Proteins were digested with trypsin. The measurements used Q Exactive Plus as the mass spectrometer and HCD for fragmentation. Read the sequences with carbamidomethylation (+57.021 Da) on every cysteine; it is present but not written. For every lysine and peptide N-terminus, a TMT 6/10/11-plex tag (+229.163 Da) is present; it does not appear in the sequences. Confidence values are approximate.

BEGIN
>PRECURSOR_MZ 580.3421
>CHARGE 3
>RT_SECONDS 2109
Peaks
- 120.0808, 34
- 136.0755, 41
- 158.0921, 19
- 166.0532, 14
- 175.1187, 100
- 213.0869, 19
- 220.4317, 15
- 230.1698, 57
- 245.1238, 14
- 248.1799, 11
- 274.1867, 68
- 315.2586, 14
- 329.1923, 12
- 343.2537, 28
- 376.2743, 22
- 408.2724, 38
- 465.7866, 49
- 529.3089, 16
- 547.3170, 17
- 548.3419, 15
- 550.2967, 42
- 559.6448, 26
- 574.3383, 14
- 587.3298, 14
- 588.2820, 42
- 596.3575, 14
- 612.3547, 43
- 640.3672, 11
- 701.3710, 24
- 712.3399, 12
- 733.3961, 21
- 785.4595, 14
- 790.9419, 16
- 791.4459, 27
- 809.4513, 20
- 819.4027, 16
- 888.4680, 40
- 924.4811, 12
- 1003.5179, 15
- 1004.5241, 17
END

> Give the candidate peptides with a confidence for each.
#1 KLDDYVSLATR: 0.99

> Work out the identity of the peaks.
Imm-Y: 136.0755
y1-NH3: 158.0921
y1: 175.1187
tag ion: 230.1698
y3-H2O: 329.1923
b3^2: 408.2724
b4^2: 465.7866
y5-H2O: 529.3089
y5: 547.3170
p-H2O^3: 574.3383
b7^2: 640.3672
y7-H2O: 791.4459
y7: 809.4513
y8: 924.4811